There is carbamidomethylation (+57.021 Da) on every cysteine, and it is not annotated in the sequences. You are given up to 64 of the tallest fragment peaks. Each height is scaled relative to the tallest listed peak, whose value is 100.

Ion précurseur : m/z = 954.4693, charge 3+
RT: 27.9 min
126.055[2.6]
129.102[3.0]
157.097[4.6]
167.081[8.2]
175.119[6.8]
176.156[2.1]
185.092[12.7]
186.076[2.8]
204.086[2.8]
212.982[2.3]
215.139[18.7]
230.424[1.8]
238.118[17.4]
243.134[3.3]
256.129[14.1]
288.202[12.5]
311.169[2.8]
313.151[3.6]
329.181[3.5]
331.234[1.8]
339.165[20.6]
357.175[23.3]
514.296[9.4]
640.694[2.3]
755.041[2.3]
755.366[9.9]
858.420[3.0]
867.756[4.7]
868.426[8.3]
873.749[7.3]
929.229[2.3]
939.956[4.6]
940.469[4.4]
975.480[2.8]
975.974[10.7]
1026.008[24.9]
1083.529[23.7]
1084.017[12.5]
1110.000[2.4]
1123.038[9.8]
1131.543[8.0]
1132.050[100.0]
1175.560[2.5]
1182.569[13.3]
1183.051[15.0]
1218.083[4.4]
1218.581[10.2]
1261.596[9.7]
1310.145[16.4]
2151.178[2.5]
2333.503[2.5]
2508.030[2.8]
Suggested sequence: ELPSATPN[Deamidated]TAGSSSTRFIANSQEPEIR, probability 0.50; else ELPSATPNTAGSSSTRFIAN[Deamidated]SQEPEIR, probability 0.45
Species: Homo sapiens
Measured neutral mass: 2860.386 Da
Annotation (best match): 157.097 (int PS-CO), 167.081 (int PS-H2O), 175.119 (y1), 185.092 (int PS), 215.139 (a2), 238.118 (int PSA-H2O), 243.134 (b2), 256.129 (int PSA), 288.202 (y2), 357.175 (int PSAT), 514.296 (y4), 858.420 (y7), 939.956 (y17++), 975.480 (y18++), 1026.008 (y19++), 1083.529 (y20++), 1123.038 (y21-H2O++), 1132.050 (y21++), 1182.569 (y22++), 1218.083 (y23++), 1218.581 (y23++ 13C), 1261.596 (y24++), 1310.145 (y25++)

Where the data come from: The material is from Homo sapiens. Enzymatic digestion was performed using trypsin. Fragmentation | HCD.